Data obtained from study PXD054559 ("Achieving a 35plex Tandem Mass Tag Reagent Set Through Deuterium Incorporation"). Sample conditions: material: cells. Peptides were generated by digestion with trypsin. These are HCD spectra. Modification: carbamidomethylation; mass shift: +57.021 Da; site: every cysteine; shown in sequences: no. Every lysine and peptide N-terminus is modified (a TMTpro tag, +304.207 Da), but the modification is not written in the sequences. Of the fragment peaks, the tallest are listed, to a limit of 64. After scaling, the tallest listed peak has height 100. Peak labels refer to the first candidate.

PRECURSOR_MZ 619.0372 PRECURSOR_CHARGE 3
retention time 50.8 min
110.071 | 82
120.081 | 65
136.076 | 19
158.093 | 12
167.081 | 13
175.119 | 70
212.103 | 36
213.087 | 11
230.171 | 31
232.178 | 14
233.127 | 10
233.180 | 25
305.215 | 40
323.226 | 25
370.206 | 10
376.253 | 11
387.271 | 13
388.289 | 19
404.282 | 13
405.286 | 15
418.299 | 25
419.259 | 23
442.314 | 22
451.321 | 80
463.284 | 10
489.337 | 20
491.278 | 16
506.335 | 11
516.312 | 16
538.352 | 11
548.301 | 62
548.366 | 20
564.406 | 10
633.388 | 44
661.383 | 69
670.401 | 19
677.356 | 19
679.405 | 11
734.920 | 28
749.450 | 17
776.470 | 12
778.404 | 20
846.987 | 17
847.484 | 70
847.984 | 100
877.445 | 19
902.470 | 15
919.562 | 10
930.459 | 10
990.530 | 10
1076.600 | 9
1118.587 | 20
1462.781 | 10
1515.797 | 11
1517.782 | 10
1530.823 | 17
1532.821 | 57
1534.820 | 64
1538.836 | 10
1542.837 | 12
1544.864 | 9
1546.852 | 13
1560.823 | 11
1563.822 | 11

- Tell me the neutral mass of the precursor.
  It is 1854.090 Da, since (m/z − 1.00728) × 3 gives that value.

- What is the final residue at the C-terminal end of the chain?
  Arginine, symbol R.

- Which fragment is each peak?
  175.119 -> y1 +R; 387.271 -> y3 +LV; 516.312 -> y4 +E; 877.445 -> y7 +TME; 990.530 -> y8 +I; 1118.587 -> y9 +Q; 670.401 -> b6^2+; 734.920 -> b7^2+ +E; 158.093 -> y1-NH3; 305.215 -> cleaved tag

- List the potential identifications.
  KQITMEELVR
Confidence in the match: confident, 99%

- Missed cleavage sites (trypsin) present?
  Yes: after K1 (1 in all).

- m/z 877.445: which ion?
  The peak at m/z 877.445 comes from y7, that is, the last 7 residues (TMEELVR), charge 1+.

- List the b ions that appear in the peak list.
  b6 and b7.